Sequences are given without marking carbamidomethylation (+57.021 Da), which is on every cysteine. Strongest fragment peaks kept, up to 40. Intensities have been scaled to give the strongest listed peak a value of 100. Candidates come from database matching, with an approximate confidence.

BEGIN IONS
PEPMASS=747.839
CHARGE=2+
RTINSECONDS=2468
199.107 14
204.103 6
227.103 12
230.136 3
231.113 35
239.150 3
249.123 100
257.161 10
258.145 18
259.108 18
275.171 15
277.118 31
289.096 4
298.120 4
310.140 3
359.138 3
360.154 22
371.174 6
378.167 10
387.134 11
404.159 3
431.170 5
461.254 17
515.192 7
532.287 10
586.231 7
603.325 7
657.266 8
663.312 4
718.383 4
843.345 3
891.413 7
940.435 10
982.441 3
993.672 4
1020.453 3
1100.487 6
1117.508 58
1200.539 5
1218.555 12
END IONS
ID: EFTPECQAAWQK
Match confidence: near certain, 99%
Mods: only the fixed ones
Intensity explained: 81%
Bonds covered: 8 of 11
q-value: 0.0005
Measured neutral mass: 1493.663 Da
Order not shown by the fragments: E1-F2, C6-Q7, Q11-K12
Interpreted peaks: internal TP = 199.107, internal PE = 227.103, a2 = 249.123, y2-H2O = 257.161, y2-NH3 = 258.145, b2-H2O = 259.108, y2 = 275.171, b2 = 277.118, internal CQ = 289.096, b3-H2O = 360.154, b3 = 378.167, internal PEC = 387.134, internal CQAA = 431.170, y3 = 461.254, internal PECQ = 515.192, y4 = 532.287, internal PECQA = 586.231, y5 = 603.325, internal PECQAA = 657.266, y7 = 891.413, y8 = 1020.453, y9-NH3 = 1100.487, y9 = 1117.508, y10-H2O = 1200.539, y10 = 1218.555

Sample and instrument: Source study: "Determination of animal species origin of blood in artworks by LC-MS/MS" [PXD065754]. Experimental condition: extract: tryptic peptide digest. Digested with trypsin. The instrument used was timsTOF HT.